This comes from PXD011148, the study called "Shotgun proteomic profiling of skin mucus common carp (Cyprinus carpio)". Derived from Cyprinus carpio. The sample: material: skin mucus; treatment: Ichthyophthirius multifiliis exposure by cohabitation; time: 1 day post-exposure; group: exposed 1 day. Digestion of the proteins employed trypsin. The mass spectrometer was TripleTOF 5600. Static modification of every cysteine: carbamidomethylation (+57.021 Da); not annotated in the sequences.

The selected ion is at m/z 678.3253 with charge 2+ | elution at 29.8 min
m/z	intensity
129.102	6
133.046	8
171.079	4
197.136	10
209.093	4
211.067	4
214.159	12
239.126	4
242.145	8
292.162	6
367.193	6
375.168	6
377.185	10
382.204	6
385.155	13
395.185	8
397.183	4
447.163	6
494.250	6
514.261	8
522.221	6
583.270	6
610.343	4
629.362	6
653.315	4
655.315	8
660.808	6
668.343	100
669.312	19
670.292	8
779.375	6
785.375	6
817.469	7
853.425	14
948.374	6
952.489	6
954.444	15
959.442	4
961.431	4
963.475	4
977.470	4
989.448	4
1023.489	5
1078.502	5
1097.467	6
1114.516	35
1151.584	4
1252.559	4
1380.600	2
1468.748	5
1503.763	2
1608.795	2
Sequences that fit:
#1 QLCTGQPGFGYK - good
#2 QLCTGQPGYGFK - speculative
The fragments do not clearly separate these candidates.
Formula: C60H90N16O18S
Precursor mass error: +1.5 ppm
Bond coverage: 6 of 11
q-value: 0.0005
Source protein: Peptidyl-prolyl cis-trans isomerase (LOC122145949, A0A8C1WZN6)
Taxon: Cyprinus carpio
Precursor neutral mass: 1354.636 Da
Fragment assignments, assuming the first:
- y1-H2O, 129.102
- a2, 214.159
- b2, 242.145
- y3, 367.193
- internal-LCT, 375.168
- b3-NH3, 385.155
- internal-CTGQ, 447.163
- y4, 514.261
- y6, 668.343
- precursor-H2O++, 669.312
- b6-H2O, 670.292
- y7-NH3, 779.375
- b7, 785.375
- y8, 853.425
- b9, 989.448
- y10-NH3, 1097.467
- y10, 1114.516